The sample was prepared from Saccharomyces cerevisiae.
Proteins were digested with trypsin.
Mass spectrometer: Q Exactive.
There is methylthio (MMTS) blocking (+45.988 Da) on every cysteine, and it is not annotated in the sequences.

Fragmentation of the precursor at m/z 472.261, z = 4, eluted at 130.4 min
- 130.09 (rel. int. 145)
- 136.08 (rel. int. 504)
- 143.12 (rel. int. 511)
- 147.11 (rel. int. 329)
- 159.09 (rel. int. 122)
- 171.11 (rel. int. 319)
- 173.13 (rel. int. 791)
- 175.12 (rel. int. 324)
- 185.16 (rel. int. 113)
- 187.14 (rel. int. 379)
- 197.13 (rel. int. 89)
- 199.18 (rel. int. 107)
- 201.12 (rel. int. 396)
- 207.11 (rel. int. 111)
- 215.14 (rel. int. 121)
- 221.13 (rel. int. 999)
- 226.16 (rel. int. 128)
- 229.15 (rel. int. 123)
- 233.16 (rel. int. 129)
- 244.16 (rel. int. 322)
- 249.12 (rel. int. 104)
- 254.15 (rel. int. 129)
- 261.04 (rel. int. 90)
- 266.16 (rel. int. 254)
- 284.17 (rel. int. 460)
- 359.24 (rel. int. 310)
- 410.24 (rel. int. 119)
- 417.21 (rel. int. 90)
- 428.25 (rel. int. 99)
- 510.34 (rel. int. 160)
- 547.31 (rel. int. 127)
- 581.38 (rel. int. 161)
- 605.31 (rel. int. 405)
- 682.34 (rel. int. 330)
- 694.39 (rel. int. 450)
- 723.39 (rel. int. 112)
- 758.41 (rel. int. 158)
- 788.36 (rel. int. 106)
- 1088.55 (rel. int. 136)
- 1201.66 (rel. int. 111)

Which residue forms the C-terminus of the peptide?
The residue is lysine (K).

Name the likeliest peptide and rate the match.
VASLADKLDMNFALIHK
Conf.: 0.99

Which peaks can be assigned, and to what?
130.09 is y1-NH3, 143.12 is a2, 147.11 is y1, 171.11 is b2, 266.16 is y2-H2O, 284.17 is y2, 428.25 is int. LADK, 510.34 is y4, 581.38 is y5, 758.41 is y13(2+), 1088.55 is y9, 1201.66 is y10